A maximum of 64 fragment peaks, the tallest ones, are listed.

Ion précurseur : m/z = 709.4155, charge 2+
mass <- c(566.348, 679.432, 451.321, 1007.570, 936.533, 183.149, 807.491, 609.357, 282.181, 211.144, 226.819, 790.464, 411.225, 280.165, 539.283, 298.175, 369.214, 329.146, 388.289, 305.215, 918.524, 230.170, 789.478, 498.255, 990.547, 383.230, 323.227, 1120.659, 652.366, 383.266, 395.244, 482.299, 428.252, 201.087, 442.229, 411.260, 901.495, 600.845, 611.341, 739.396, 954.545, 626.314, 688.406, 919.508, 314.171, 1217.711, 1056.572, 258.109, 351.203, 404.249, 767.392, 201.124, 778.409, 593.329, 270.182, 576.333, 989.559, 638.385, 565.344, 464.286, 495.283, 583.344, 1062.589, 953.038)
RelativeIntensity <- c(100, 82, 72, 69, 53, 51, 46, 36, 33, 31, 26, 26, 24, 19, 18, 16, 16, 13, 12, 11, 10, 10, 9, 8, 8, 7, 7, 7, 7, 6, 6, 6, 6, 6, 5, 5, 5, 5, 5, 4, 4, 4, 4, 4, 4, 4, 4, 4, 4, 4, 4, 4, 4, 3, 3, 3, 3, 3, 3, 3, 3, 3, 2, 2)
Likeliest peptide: LSPIAEQLDK[TMTpro]
Assignment confidence: very strong, 99%
Chemical formula: C57[13C]7H109N13[15N]2O20
Calculated monoisotopic mass: 1416.8149 Da
Precursor error: +1.1 ppm
Share of listed intensity explained: 86%
Observed mass: 1416.816 Da
Order taken from the database: L1-S2
Interpreted peaks:
int(PI-CO): 183.149
int(AE): 201.087
b2: 201.124
int(PI): 211.144
int(EQ): 258.109
a3: 270.182
b3-H2O: 280.165
int(PIA): 282.181
b3: 298.175
tag ion: 305.215
int(IAE): 314.171
int(AEQ): 329.146
int(SPIA): 369.214
a4: 383.266
int(PIAE): 411.225
b4: 411.260
int(IAEQ): 442.229
y1: 451.321
b5-H2O: 464.286
b5: 482.299
y6-H2O²⁺: 495.283
int(PIAEQ): 539.283
y2: 566.348
a6: 583.344
b6-H2O: 593.329
y8-NH3²⁺: 600.845
y8²⁺: 609.357
b6: 611.341
int(PIAEQL): 652.366
y3: 679.432
b7: 739.396
y4-H2O: 789.478
y4-NH3: 790.464
y4: 807.491
y5-H2O: 918.524
y5-NH3: 919.508
y5: 936.533
y6-H2O: 989.559
y6-NH3: 990.547
y6: 1007.570
y7: 1120.659
y8: 1217.711

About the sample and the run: Proteolysis was carried out with trypsin. Measured on Orbitrap Fusion Lumos.